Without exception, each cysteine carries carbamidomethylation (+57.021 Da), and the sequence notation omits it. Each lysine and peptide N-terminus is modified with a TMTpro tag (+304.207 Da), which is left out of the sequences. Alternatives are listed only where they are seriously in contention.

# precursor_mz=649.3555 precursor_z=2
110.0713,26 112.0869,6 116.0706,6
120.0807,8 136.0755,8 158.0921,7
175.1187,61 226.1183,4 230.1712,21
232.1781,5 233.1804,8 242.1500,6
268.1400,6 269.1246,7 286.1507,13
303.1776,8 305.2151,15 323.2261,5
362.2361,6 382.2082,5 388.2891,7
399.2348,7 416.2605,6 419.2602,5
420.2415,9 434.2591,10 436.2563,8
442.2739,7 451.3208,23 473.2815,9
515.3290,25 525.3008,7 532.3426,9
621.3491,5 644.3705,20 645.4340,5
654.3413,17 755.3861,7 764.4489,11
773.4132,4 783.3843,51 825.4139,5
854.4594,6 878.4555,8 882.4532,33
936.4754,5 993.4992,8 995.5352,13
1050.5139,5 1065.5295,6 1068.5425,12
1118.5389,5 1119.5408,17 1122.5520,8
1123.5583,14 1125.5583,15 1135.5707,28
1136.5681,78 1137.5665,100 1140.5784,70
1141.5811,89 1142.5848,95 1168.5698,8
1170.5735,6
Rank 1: GYEEVLQR
Probability: 0.99
Modifications: only the fixed ones | Calculated mass: 1296.6999 Da | Explained intensity: 29% | Bond coverage: 7 of 7 | Protein match: Junction-mediating and -regulatory protein (JMY, Q8N9B5) | Position in protein: 330-337 | Neutral mass: 1296.696 Da | Order not shown by the fragments: none
Annotated peaks: R-17 immonium 112.09 | Y immonium 136.08 | y1-17 158.09 | y1 175.12 | y2-17 286.15 | y2 303.18 | whole tag 305.22 | b1 362.24 | y3-17 399.23 | y3 416.26 | y4 515.33 | b2 525.30 | y5 644.37 | b3 654.34 | a4 755.39 | y6 773.41 | b4 783.38 | a5 854.46 | b5 882.45 | y7 936.48 | b6 995.54

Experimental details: Source organism: Homo sapiens. Sample details: material: cells. Protease: trypsin. Spectra were acquired by HCD fragmentation.